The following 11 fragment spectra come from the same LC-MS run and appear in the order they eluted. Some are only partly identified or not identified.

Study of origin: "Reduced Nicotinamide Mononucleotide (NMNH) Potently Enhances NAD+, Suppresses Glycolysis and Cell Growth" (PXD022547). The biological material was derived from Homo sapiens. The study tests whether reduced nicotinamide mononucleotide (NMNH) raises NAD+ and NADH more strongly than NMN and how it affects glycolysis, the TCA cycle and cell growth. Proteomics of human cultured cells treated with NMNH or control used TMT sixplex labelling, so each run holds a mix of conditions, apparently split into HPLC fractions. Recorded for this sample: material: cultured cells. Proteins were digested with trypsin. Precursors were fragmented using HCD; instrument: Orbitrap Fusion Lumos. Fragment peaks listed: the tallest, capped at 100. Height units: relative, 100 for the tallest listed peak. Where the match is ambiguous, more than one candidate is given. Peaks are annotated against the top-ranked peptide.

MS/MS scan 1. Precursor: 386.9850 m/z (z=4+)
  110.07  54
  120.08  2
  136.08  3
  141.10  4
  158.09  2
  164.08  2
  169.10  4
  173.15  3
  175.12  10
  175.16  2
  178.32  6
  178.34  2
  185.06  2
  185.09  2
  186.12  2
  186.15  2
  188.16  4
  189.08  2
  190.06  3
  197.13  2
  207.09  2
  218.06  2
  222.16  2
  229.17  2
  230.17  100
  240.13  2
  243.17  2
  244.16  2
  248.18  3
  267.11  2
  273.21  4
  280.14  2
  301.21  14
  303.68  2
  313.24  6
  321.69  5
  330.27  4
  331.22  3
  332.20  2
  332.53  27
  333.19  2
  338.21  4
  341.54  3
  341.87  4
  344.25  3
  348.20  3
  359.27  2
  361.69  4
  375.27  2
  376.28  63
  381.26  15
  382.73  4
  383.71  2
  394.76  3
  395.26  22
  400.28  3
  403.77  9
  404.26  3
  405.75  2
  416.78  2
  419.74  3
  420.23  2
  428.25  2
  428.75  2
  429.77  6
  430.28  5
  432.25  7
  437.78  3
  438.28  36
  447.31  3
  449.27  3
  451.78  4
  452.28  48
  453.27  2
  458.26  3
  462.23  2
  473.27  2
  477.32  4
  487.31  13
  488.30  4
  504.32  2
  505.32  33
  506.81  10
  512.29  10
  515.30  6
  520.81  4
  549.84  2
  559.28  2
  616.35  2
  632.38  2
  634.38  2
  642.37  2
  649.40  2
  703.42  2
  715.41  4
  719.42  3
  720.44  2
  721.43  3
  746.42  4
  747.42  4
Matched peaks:
imm. H	110.07
tag ion	230.17
y(2)-18^2+	244.16
HE internal	267.11
a(1)	273.21
b(1)	301.21
y(3)^2+	321.69
y(1)	376.28
parent-17^4+	382.73
b(3)^2+	395.26
b(2)	432.25
b(4)^2+	452.28
y(2)-18	487.31
y(2)	505.32
b(5)-17^2+	512.29
b(5)^2+	520.81
y(3)	642.37
Top hit: [TMT6plex]-AMK[TMT6plex]NHEK[TMT6plex]
Match probability: 90%
Protein's organism: Homo sapiens | Precursor neutral mass: 1543.911 Da | Order not fixed by the main ion series: none

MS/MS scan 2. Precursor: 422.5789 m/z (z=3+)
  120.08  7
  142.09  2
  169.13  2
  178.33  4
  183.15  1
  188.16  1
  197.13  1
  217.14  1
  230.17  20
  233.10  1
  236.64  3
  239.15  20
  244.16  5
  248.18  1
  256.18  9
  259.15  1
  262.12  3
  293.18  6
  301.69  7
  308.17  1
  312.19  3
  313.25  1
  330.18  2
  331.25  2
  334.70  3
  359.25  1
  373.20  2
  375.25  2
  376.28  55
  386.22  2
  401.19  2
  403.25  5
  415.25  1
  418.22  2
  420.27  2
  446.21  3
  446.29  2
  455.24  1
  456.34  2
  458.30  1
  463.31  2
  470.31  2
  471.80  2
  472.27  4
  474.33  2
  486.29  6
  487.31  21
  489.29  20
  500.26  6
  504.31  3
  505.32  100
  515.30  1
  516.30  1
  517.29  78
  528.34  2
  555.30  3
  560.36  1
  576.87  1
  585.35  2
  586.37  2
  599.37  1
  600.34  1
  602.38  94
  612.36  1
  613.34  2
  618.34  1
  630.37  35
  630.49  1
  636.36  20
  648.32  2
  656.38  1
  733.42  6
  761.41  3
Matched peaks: -
Top hit: not identified
Precursor neutral mass: 1264.715 Da

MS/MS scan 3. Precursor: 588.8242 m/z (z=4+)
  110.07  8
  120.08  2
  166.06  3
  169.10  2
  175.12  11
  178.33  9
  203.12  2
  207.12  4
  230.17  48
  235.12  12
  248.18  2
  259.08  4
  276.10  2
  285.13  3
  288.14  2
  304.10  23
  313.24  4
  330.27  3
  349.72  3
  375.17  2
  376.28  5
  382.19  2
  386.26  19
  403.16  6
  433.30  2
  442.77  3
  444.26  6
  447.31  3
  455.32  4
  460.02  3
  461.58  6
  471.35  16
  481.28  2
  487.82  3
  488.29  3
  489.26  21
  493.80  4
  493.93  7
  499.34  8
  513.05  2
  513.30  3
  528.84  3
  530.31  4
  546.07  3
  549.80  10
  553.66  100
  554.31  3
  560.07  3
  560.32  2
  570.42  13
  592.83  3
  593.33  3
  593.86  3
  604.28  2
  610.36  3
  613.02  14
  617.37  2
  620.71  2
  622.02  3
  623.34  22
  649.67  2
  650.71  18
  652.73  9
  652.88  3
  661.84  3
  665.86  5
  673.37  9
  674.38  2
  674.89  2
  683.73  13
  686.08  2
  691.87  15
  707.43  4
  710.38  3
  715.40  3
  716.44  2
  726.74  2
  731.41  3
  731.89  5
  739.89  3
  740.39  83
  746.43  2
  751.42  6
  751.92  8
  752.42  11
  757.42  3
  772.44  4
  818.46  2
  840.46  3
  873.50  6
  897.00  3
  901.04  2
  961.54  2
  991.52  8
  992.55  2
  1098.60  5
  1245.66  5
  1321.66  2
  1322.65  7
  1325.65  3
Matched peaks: -
Top hit: unassigned
Precursor neutral mass: 2351.268 Da

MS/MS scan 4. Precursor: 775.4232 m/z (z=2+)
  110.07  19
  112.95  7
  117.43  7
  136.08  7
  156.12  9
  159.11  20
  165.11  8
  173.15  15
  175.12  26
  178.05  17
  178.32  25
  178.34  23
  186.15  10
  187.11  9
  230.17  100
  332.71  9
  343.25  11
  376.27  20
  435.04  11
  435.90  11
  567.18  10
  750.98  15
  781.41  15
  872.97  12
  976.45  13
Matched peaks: -
Top hit: unassigned
Precursor neutral mass: 1548.832 Da

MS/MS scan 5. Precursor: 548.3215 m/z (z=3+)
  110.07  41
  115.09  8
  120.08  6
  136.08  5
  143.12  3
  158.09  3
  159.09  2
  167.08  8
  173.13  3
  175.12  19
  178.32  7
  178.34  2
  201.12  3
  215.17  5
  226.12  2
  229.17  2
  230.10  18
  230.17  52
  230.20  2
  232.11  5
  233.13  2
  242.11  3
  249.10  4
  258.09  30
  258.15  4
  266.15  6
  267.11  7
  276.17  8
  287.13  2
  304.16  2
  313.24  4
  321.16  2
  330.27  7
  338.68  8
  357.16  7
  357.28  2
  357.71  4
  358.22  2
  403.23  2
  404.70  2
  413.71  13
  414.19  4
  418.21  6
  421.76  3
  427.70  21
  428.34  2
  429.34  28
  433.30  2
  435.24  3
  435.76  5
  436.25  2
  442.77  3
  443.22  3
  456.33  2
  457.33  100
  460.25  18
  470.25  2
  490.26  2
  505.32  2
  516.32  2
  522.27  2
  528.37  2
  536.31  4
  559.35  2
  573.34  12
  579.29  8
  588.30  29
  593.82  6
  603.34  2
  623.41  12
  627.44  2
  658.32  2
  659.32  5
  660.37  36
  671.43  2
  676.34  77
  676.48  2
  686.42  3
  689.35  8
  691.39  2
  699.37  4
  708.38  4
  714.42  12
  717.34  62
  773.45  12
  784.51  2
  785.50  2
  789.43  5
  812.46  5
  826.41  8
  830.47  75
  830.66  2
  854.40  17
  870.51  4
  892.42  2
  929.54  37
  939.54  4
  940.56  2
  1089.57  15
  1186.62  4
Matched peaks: -
Top hit: no confident match
Precursor neutral mass: 1641.943 Da
Part of the spectrum fits: [TMT6plex]-WGDEHIPGSPYR, charge 3, m/z 548.28; its peaks: y(1) 175.12, y(3) 435.24, y(4) 522.27, y(5) 579.29, b(3) 588.30, y(6) 676.34, b(4) 717.34, y(7) 789.43, b(5) 854.40

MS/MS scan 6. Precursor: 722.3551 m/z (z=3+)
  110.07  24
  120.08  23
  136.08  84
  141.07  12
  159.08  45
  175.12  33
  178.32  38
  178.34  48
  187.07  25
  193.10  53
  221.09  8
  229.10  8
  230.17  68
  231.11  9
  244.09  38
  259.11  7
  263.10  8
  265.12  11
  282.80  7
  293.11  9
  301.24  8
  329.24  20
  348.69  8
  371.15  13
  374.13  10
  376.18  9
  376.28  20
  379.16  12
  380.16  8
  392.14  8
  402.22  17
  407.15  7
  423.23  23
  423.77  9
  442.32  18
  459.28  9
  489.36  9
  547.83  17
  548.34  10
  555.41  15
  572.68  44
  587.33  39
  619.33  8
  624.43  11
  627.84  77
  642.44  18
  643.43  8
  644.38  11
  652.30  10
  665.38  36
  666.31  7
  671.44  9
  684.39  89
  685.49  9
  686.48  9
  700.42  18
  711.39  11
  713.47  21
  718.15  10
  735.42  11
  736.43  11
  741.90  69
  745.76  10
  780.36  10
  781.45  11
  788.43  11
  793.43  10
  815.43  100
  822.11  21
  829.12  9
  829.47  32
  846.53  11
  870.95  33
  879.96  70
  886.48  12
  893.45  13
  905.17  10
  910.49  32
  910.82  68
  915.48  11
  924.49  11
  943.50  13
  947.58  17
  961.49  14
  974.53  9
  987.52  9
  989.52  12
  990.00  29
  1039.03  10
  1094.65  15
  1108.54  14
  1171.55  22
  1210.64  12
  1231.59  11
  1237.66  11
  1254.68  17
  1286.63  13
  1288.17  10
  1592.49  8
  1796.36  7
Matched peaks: -
Top hit: no reliable match
Precursor neutral mass: 2164.043 Da

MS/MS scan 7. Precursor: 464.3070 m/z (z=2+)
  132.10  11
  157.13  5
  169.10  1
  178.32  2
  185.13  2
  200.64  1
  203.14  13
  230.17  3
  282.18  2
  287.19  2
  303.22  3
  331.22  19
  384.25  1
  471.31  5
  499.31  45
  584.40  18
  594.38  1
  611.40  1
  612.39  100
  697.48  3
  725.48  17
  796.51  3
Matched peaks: -
Top hit: no confident match
Precursor neutral mass: 926.599 Da

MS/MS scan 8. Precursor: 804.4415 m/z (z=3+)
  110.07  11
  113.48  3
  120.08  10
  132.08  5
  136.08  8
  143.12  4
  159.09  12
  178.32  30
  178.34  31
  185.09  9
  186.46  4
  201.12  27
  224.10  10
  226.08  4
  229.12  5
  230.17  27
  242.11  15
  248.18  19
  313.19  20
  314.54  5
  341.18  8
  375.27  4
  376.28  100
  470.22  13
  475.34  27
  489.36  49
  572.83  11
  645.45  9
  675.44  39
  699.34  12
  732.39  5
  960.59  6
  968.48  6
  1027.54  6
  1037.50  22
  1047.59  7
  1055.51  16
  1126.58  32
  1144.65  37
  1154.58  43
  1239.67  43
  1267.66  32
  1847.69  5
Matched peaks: -
Top hit: no reliable match
Precursor neutral mass: 2410.303 Da

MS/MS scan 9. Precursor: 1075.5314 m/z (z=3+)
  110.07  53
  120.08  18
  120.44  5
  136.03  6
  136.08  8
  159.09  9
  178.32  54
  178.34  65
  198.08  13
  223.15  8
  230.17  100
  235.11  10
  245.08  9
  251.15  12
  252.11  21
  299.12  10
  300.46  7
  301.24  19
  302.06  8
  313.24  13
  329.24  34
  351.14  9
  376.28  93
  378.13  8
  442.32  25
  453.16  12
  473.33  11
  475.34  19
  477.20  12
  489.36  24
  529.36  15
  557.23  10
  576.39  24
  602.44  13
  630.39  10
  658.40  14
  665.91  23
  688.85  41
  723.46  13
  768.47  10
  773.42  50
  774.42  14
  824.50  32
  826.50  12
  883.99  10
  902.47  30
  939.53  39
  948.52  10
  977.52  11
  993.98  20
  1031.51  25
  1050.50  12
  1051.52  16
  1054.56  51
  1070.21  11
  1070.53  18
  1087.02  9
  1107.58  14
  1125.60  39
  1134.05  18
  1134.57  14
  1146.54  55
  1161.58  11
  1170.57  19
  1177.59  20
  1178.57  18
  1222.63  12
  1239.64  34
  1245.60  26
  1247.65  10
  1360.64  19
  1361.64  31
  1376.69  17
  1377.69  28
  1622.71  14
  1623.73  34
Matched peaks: -
Top hit: none found
Precursor neutral mass: 3223.572 Da

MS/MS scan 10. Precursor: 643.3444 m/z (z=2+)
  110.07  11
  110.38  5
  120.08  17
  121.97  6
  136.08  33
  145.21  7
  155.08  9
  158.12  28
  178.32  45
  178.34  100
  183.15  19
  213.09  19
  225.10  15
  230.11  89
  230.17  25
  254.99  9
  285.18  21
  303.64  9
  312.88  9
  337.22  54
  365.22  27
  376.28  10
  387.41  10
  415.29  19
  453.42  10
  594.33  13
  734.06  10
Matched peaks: -
Top hit: unknown
Precursor neutral mass: 1284.674 Da

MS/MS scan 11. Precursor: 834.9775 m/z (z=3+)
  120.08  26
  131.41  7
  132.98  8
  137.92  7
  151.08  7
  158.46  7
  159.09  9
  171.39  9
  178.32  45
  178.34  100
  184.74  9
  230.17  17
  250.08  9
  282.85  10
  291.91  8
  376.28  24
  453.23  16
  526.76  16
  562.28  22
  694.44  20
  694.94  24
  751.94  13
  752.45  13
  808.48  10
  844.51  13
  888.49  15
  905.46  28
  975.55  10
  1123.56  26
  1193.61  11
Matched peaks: -
Top hit: no peptide assigned
Precursor neutral mass: 2501.911 Da